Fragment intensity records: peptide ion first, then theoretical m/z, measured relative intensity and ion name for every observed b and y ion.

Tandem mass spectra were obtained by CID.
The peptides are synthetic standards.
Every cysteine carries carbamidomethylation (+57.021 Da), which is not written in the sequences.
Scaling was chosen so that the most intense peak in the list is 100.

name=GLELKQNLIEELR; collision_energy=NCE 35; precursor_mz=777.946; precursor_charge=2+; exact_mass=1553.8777
ProductMz  height (%)  Annotation
288.203  8  y2
300.155  14  b3
413.239  10  b4
417.246  10  y3
443.753  2  y7²⁺
448.764  3  b8²⁺
505.306  1  b9²⁺
507.783  10  y8²⁺
541.334  10  b5
546.288  17  y4
569.827  7  b10²⁺
571.830  12  y9²⁺
628.372  62  y10²⁺
634.348  10  b11²⁺
659.372  17  y5
669.393  4  b6
690.890  6  b12²⁺
692.893  64  y11²⁺
749.435  50  y12²⁺
772.456  3  y6
886.499  9  y7
896.520  1  b8
1009.604  3  b9
1014.558  100  y8
1142.653  62  y9
1255.737  23  y10
1267.689  2  b11
1380.773  3  b12
1384.779  3  y11

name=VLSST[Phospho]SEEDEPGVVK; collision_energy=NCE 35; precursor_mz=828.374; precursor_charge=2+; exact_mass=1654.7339
ProductMz  height (%)  Annotation
246.181  7  y2
300.192  5  b3
345.250  4  y3
387.224  3  b4
402.271  2  y4
436.722  3  y8²⁺
499.324  100  y5
501.243  7  y9²⁺
544.759  1  y10²⁺
568.238  2  b5
628.366  24  y6
635.266  2  y11²⁺
655.270  3  b6
678.782  9  y12²⁺
722.298  35  y13²⁺
743.393  25  y7
778.840  61  y14²⁺
784.312  18  b7
872.436  36  y8
913.355  8  b8
1001.479  22  y9
1028.382  16  b9
1088.511  23  y10
1157.425  31  b10
1254.477  1  b11
1269.525  3  y11
1356.557  9  y12
1410.567  14  b13
1443.589  16  y13
1509.636  8  b14

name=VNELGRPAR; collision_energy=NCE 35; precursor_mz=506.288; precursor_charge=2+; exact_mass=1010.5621
ProductMz  height (%)  Annotation
175.119  25  y1
214.119  23  b2
246.156  1  y2
250.159  1  y4²⁺
278.669  3  y5²⁺
335.188  100  b6²⁺
343.209  91  y3
399.733  23  y7²⁺
419.233  2  b8²⁺
456.245  30  b4
513.267  3  b5
556.331  11  y5
669.415  50  y6
766.421  2  b7
798.458  4  y7
837.458  44  b8
912.501  1  y8

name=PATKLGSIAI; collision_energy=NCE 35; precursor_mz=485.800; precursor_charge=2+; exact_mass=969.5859
ProductMz  height (%)  Annotation
169.097  16  b2
203.139  25  y2
270.145  7  b3
384.734  18  b8²⁺
398.240  9  b4
403.255  5  y4
420.253  100  b9²⁺
460.277  2  y5
511.324  11  b5
568.345  9  b6
573.361  7  y6
655.377  7  b7
701.456  9  y7
768.461  41  b8
802.503  70  y8
839.499  34  b9
873.540  18  y9

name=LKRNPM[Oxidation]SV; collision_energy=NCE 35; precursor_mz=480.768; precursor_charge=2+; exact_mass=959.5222
ProductMz  height (%)  Annotation
205.118  1  y2
378.713  3  b6²⁺
398.287  2  b3
422.229  5  b7²⁺
424.226  3  y7²⁺
449.206  100  y4
512.330  3  b4
719.350  5  y6

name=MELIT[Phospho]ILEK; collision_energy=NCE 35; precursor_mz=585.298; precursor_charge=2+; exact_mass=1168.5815
ProductMz  height (%)  Annotation
251.665  1  y4²⁺
261.090  75  b2
276.155  14  y2
342.172  1  y5²⁺
374.174  41  b3
389.239  15  y3
455.256  12  y7²⁺
487.258  34  b4
502.324  15  y4
519.778  8  y8²⁺
668.273  2  b5
683.338  75  y5
781.357  6  b6
796.422  51  y6
894.441  6  b7
909.506  100  y7
1023.483  2  b8
1038.548  14  y8

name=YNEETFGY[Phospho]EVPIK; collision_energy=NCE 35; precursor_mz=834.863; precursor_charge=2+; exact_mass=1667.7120
ProductMz  height (%)  Annotation
260.197  4  y2
278.114  13  b2
357.250  100  y3
407.156  13  b3
414.699  1  y6²⁺
443.210  3  y7²⁺
456.318  18  y4
516.744  3  y8²⁺
536.199  17  b4
567.268  6  y9²⁺
585.361  15  y5
637.246  15  b5
696.310  20  y11²⁺
753.332  15  y12²⁺
784.315  32  b6
828.390  14  y6
841.336  4  b7
885.412  87  y7
1032.480  64  y8
1084.366  8  b8
1133.528  65  y9
1213.409  17  b9
1262.570  22  y10
1312.477  83  b10
1391.613  14  y11
1409.530  2  b11
1505.656  3  y12
1522.614  8  b12

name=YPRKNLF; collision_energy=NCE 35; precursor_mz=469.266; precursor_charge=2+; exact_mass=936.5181
ProductMz  height (%)  Annotation
166.086  8  y1
261.123  2  b2
279.170  6  y2
330.185  7  b5²⁺
339.208  3  y5²⁺
386.727  100  b6²⁺
387.735  21  y6²⁺
393.213  1  y3
417.224  2  b3
521.308  2  y4
545.319  7  b4
659.362  11  b5
677.409  3  y5
772.446  8  b6
774.462  6  y6

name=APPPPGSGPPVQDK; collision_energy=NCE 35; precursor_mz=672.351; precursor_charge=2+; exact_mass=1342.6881
ProductMz  height (%)  Annotation
266.150  1  b3
491.254  4  y10²⁺
539.780  3  y11²⁺
588.306  100  y12²⁺
636.833  14  y13²⁺
981.500  3  y10
1078.553  6  y11
1175.605  15  y12

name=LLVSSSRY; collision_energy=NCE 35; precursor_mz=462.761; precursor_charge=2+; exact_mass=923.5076
ProductMz  height (%)  Annotation
182.081  11  y1
227.175  54  b2
326.244  22  b3
338.182  4  y2
349.677  9  y6²⁺
372.224  16  b7²⁺
406.219  1  y7²⁺
413.276  8  b4
425.214  7  y3
500.308  4  b5
512.246  14  y4
587.340  4  b6
599.278  53  y5
698.347  100  y6
743.441  14  b7
811.431  3  y7

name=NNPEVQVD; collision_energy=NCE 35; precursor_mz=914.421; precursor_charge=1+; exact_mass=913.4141
ProductMz  height (%)  Annotation
326.146  5  b3
361.172  1  y3
455.188  4  b4
554.257  28  b5
682.315  26  b6
686.336  45  y6
781.384  100  b7
800.378  9  y7

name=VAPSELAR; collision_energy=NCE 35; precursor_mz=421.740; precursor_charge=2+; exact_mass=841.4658
ProductMz  height (%)  Annotation
171.113  4  b2
336.687  100  y6²⁺
372.206  1  y7²⁺
672.367  18  y6

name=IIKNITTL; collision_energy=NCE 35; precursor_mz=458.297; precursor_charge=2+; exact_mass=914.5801
ProductMz  height (%)  Annotation
132.102  1  y1
227.175  26  b2
233.150  16  y2
334.197  9  y3
355.270  2  b3
392.750  12  b7²⁺
401.755  7  y7²⁺
469.313  1  b4
561.324  5  y5
582.397  16  b5
683.445  21  b6
689.419  100  y6
784.493  15  b7
802.503  7  y7

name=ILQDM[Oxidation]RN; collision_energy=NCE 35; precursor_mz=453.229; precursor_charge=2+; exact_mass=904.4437
ProductMz  height (%)  Annotation
227.175  36  b2
289.162  3  y2
340.145  49  y5²⁺
355.234  15  b3
387.202  10  b6²⁺
396.687  41  y6²⁺
436.197  25  y3
470.261  8  b4
551.224  37  y4
617.296  2  b5
679.283  100  y5
773.397  4  b6
792.367  8  y6